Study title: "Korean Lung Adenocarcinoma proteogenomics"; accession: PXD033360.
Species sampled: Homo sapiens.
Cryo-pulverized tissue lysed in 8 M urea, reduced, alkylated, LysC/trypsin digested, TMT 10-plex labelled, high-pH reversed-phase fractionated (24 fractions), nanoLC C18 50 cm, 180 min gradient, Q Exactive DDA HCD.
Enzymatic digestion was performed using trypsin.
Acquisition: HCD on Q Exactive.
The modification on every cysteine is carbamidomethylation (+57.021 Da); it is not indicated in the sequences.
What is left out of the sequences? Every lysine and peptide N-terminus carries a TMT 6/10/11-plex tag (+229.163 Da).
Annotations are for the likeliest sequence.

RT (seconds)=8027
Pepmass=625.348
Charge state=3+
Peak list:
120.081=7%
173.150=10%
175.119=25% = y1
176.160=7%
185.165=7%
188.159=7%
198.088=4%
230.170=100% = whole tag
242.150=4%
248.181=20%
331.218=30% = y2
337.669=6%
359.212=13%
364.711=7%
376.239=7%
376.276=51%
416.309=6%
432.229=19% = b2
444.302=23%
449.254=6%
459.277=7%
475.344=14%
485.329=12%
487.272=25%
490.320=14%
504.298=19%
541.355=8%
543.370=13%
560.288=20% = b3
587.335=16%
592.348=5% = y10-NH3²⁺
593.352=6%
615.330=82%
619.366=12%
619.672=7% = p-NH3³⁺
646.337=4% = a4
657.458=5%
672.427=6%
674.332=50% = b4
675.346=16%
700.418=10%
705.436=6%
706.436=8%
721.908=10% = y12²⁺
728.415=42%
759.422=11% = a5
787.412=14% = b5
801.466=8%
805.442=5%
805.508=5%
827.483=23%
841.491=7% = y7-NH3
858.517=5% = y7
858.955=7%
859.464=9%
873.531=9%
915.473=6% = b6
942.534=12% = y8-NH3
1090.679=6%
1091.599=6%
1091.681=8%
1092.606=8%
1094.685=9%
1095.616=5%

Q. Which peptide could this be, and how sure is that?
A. SDQNLQTALELTRR
Probability: 0.99